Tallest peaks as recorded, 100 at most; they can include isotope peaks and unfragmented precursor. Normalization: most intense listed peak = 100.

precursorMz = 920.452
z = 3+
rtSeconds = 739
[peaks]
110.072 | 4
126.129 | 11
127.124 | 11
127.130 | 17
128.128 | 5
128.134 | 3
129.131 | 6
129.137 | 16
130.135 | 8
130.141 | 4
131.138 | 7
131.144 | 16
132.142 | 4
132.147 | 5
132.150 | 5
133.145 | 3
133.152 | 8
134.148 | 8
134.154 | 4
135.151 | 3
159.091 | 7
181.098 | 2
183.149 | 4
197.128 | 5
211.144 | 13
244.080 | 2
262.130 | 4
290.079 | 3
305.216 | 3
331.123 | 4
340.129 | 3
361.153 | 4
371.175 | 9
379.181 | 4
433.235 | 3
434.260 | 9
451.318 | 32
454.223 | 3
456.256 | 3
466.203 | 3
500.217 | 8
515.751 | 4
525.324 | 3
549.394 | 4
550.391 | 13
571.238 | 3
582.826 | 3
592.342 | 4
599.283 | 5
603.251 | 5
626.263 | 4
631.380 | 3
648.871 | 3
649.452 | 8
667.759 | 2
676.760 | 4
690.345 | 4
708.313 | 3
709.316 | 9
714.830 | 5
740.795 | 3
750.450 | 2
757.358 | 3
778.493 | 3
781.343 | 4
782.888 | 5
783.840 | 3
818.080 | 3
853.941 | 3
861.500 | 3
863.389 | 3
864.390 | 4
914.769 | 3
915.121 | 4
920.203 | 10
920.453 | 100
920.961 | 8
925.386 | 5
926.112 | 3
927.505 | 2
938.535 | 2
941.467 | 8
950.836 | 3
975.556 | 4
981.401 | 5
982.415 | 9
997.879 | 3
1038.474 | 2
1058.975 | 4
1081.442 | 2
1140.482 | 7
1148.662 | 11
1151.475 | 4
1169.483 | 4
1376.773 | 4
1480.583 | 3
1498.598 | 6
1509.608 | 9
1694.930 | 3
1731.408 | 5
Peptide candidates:
1. [TMTpro]-EC[Carbamidomethyl]DTDGWTNDIPIC[Carbamidomethyl]EVVK[TMTpro]	0.99
Chemical formula: C106[13C]14H189N25[15N]4O40S2
Calculated mass: 2758.3439 Da
Matched intensity: 63%
Source protein: Complement factor H (CFH, P08603)
Species: Homo sapiens
Fragment annotation: 126.129 tag reporter; 127.124 tag reporter; 127.130 tag reporter; 128.128 tag reporter; 128.134 tag reporter; 129.131 tag reporter; 129.137 tag reporter; 130.135 tag reporter; 130.141 tag reporter; 131.138 tag reporter; 131.144 tag reporter; 132.142 tag reporter; 132.147 tag reporter; 132.150 tag reporter; 133.145 tag reporter; 133.152 tag reporter; 134.148 tag reporter; 134.154 tag reporter; 135.151 tag reporter; 159.091 immonium W; 305.216 tag ion; 331.123 int. TND; 371.175 int. PIC[Carbamidomethyl]; 434.260 b1; 451.318 y1; 500.217 int. PIC[Carbamidomethyl]E; 550.391 y2; 599.283 int. PIC[Carbamidomethyl]EV; 631.380 y8^2+; 649.452 y3; 709.316 b3; 778.493 y4; 914.769 precursor-17^3+; 920.453 precursor^3+; 925.386 b5; 938.535 y5; 982.415 b6; 1148.662 y7; 1376.773 y9; 1480.583 b10-18; 1498.598 b10

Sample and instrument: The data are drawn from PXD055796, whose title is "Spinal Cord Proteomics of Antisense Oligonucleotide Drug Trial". Derived from Homo sapiens. Sample conditions: run type: fraction series; material: spinal cord tissue; extract: high-pH reversed-phase peptide fraction; fraction: 55. The protease here was trypsin. Fragmentation by HCD; spectra measured on Orbitrap Astral.